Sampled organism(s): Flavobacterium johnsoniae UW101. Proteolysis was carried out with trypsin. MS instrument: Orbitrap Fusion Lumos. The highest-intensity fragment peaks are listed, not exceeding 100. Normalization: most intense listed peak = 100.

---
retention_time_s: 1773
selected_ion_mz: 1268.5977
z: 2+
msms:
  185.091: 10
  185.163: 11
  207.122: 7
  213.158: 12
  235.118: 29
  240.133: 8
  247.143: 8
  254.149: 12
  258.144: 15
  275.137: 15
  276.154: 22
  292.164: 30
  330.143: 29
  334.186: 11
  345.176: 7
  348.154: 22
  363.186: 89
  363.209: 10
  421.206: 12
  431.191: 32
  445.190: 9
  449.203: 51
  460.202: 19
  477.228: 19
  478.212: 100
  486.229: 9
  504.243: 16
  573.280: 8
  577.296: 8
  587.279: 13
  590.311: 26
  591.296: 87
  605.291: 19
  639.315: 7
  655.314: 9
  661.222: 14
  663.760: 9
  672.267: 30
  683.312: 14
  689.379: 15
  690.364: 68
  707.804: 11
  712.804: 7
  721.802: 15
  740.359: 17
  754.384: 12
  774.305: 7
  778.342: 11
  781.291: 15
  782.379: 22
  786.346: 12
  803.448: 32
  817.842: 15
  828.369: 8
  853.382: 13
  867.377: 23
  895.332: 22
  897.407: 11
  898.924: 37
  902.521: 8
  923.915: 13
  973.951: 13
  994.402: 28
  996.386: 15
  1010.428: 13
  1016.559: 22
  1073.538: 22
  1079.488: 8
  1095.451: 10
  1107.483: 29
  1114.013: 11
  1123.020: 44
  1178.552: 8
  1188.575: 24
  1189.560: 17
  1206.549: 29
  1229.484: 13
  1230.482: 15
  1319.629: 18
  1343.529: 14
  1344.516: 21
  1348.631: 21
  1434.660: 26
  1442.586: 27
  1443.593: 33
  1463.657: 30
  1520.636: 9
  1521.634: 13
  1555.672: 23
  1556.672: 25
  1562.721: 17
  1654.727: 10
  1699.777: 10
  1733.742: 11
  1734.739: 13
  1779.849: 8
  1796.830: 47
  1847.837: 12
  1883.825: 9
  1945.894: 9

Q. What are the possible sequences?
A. YKPSYTPHVDC[Carbamidomethyl]GDNVIVIN[Deamidated]SEK
Estimated confidence: almost certain

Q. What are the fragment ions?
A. 185.091 -> int PS; 185.163 -> int VI-CO; 207.122 -> int PH-CO; 213.158 -> int VI; 235.118 -> int PH; 258.144 -> y2-H2O; 275.137 -> b2-NH3; 276.154 -> y2; 292.164 -> b2; 330.143 -> int PSY-H2O; 334.186 -> int PHV; 345.176 -> y3-H2O; 348.154 -> int PSY; 363.186 -> y3; 445.190 -> int IN[Deamidated]SE; 449.203 -> int PSYT; 460.202 -> y4-H2O; 478.212 -> y4; 573.280 -> y5-H2O; 591.296 -> y5; 639.315 -> b5; 683.312 -> int PSYTPH; 690.364 -> y6; 740.359 -> b6; 803.448 -> y7; 817.842 -> b14^2+; 867.377 -> b15^2+; 898.924 -> y16^2+; 902.521 -> y8; 923.915 -> b16^2+; 1016.559 -> y9; 1073.538 -> b9; 1114.013 -> y20-H2O^2+; 1123.020 -> y20^2+; 1178.552 -> y21-NH3^2+; 1188.575 -> b10; 1348.631 -> y12; 1463.657 -> y13; 1520.636 -> b13; 1521.634 -> b13 M+1; 1562.721 -> y14; 1699.777 -> y15; 1733.742 -> b15; 1734.739 -> b15 M+1; 1796.830 -> y16; 1945.894 -> b17

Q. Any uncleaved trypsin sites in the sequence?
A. No.

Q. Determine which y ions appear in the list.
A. y2, y3, y4, y5, y6, y7, y8, y9, y12, y13, y14, y15, y16 and y20.